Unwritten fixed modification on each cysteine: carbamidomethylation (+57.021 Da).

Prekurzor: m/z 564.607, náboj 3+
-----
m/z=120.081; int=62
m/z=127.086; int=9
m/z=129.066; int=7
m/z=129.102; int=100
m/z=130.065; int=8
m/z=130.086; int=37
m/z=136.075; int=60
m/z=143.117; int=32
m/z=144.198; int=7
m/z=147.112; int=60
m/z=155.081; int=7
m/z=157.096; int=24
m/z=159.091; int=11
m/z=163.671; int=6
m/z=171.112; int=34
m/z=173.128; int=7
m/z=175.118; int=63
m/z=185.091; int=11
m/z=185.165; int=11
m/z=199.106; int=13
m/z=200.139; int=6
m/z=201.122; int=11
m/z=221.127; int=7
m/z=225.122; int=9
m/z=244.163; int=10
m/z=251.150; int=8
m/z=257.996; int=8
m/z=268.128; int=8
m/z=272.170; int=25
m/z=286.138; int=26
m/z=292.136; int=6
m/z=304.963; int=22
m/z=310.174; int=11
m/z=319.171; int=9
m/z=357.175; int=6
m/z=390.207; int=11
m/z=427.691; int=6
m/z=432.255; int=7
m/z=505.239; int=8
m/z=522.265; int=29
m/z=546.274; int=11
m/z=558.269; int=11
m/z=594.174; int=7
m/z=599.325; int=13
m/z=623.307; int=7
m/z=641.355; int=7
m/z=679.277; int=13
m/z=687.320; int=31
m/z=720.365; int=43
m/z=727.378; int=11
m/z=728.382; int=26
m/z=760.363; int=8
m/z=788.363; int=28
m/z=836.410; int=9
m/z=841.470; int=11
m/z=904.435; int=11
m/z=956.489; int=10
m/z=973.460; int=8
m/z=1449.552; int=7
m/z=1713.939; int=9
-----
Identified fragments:
175.12 → y(1)
522.27 → y(4)
623.31 → y(5)
720.37 → y(6)
904.44 → y(8)
558.27 → b(4)
687.32 → b(5)
788.36 → b(6)
505.24 → y(4)-17
268.13 → int TPS-18
286.14 → int TPS
136.08 → imm Y
159.09 → imm W
Rank 1: RSQWETPSPTPSYR [0.99]
Modifications: none | Calculated mass: 1690.8063 Da | Bonds covered: 7 of 13 | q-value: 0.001 | Residues the ladder does not order: R1-W4, P7-S8, P11-Y13

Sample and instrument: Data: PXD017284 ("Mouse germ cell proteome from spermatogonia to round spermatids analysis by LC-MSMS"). The sample originates from Mus musculus. Conditions of this sample: material: male germ cells; fraction: fraction 3. Peptides were generated by digestion with trypsin. Fragment spectra were generated by HCD and measured on Q Exactive HF.